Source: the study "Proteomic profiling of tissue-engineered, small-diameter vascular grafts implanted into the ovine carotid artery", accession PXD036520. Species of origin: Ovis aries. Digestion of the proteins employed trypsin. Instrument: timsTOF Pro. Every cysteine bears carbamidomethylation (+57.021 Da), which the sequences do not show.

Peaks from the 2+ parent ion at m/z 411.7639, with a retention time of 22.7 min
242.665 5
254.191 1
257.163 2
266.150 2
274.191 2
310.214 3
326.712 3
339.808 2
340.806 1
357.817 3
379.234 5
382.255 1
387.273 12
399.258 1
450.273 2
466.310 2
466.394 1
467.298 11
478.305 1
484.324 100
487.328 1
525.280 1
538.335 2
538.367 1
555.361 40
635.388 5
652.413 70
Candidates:
1) GLPAPIVR [99%]
Modifications: none
Error: +1.1 ppm
Explained intensity: 94%
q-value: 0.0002
Precursor neutral mass: 821.513 Da
Residues the ladder does not order: G1-L2, I6-R8
Peak annotations: 484.324 [y_4] | 652.413 [y_6] | 555.361 [y_5] | 387.273 [y_3] | 467.298 [y_4-NH3] | 242.665 [y_4^2] | 635.388 [y_6-NH3] | 379.234 [internal-LPAP] | 326.712 [y_6^2] | 310.214 [internal-PIV] | 538.335 [y_5-NH3] | 266.150 [internal-PAP] | 257.163 [y_2-NH3] | 466.310 [y_4-H2O] | 478.305 [internal-PAPIV]